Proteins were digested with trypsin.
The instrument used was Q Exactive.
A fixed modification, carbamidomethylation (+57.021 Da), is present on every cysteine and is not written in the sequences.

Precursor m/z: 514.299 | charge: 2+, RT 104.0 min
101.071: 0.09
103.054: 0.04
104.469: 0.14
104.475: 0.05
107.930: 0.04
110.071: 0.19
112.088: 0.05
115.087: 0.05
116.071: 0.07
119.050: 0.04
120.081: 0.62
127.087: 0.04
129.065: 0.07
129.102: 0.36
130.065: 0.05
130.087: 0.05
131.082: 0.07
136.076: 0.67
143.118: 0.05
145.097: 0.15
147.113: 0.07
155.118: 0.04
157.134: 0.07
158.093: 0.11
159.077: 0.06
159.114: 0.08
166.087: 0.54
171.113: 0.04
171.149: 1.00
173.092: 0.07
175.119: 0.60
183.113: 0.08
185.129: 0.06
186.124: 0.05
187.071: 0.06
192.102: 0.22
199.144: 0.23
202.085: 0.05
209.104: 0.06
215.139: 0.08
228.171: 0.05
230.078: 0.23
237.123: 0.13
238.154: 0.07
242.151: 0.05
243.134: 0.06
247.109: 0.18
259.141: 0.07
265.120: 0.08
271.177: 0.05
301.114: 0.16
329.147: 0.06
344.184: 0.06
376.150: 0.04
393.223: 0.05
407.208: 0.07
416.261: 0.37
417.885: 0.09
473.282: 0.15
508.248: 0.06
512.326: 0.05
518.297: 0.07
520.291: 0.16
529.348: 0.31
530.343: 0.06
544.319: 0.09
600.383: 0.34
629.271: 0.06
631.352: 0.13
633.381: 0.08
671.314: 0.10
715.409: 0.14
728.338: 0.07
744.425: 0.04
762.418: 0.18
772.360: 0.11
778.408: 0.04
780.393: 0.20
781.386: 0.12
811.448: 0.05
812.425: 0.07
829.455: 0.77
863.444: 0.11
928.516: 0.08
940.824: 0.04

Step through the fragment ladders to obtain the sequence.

Precursor m/z 514.299 at 2+ works out to 1026.583 Da neutral mass.

y ladder from the C-terminus, baseline water + proton = 19.018:
y1 175.119: +156.101 = R
y(n) 416.261: +241.142 = a gap that could be L/I + Q
y(n) 529.348: +113.087 = L/I
y(n) 600.383: +71.035 = A
y(n) 715.409: +115.026 = D
y(n) 829.455: +114.046 = N
y(n) 928.516: +99.061 = V
Interval from the last y ion to the full peptide (MH+): 99.07 = V

Sequence with mass gaps: VVNDAL[241.142 Da]R. L = Leu or Ile.

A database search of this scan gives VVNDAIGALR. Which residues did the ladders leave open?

GAL weighs 241.143, for the gap of 241.142.
Calculated mass 1026.582 Da; observed 1026.583 Da.

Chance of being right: 99%
Fragment annotation:
| m/z | ion |
|---|---|
| 175.119 | y1 |
| 416.261 | y4 |
| 529.348 | y5 |
| 600.383 | y6 |
| 715.409 | y7 |
| 829.455 | y8 |
| 928.516 | y9 |
| 199.144 | b2 |
| 158.093 | y1-17 |
| 271.177 | y2-17 |
| 512.326 | y5-17 |
| 811.448 | y8-18 |
| 812.425 | y8-17 |
| 171.149 | a2 |
| 242.151 | internal-AIG |
| 301.114 | internal-NDA |
| 329.147 | internal-VND |
| 112.088 | imm(R-17) |